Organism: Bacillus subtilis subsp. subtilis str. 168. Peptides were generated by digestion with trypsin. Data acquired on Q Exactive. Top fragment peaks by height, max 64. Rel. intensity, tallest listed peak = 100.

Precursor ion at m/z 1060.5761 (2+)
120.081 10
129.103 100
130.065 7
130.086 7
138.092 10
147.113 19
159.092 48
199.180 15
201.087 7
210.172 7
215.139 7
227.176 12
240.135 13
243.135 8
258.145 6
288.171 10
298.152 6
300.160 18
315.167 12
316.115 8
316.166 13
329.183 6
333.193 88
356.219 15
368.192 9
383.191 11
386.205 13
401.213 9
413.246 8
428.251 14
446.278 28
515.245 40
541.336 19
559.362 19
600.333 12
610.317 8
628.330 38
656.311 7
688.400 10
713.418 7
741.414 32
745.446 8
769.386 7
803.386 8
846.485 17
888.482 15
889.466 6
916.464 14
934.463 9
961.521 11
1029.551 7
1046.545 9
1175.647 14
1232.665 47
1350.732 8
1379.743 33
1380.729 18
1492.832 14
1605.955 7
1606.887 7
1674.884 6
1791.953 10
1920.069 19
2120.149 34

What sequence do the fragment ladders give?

A neutral mass of 2119.138 Da follows from the precursor at m/z 1060.5761 with charge 2+.

The y-ion series, read from the C-terminus, with a start of 19.018 (water plus a proton):
y1 147.113: +128.095 = K
y2 333.193: +186.080 = W
y3 446.278: +113.085 = L/I
y4 559.362: +113.084 = L/I
y5 745.446: +186.084 = W
y6 846.485: +101.039 = T
y7 961.521: +115.036 = D
y9 1175.647: +214.126 = maybe L/I + T; order not shown
y10 1232.665: +57.018 = G
y11 1379.743: +147.078 = F
y12 1492.832: +113.089 = L/I
y? 1920.069: +427.237 = a gap that this step does not resolve
MH+ - last y ion: 200.08 = maybe A + E, or C + P; order not shown

b ladder from the N-terminus, baseline proton = 1.007:
b2 201.087: +200.080 = maybe A + E, or C + P; order not shown
b3 329.183: +128.096 = K
b4 386.205: +57.022 = G
b5 515.245: +129.040 = E
b6 628.330: +113.085 = L/I
b7 741.414: +113.084 = L/I
b8 888.482: +147.068 = F
b10 1046.545: +158.063 = maybe A + S, or G + T; order not shown
b? 1674.884: +628.339 = a gap that this step does not resolve
Last b -> MH+ - H2O (whole peptide): 427.25 = a gap that this step does not resolve

Between the cleavages of b 1046.545 and y 1175.647, by the precursor mass: 101.04 = T
Between the cleavages of b 1046.545 and y 961.521, by the precursor mass: 113.09 = L/I

The steps fix [200.080]KGELLFGTLDTWLLWK, where a mass stands for residues that they leave open. Mass does not tell L from I, so L stands for either.

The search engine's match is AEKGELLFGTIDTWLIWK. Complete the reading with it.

200.080 = AE (calculated 200.080)
Its calculated mass is 2119.135 Da, and the precursor gives 2119.138.

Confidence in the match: 0.99
Fragment ions: 120.081 [imm. F], 129.103 [y1-H2O], 130.086 [y1-NH3], 147.113 [y1], 159.092 [imm. W], 199.180 [int LL-CO], 201.087 [b2], 215.139 [int TI], 227.176 [int LL], 240.135 [int EK-H2O], 243.135 [int EL], 258.145 [int EK], 315.167 [int EKG], 316.166 [y2-NH3], 329.183 [b3], 333.193 [y2], 356.219 [int ELL], 368.192 [b4-H2O], 386.205 [b4], 428.251 [int KGEL], 446.278 [y3], 515.245 [b5], 559.362 [y4], 600.333 [a6], 610.317 [b6-H2O], 628.330 [b6], 713.418 [a7], 741.414 [b7], 745.446 [y5], 846.485 [y6], 888.482 [b8], 961.521 [y7], 1046.545 [b10], 1175.647 [y9], 1232.665 [y10], 1379.743 [y11], 1492.832 [y12], 1674.884 [b15], 1791.953 [y15], 1920.069 [y16], 2120.149 [precursor]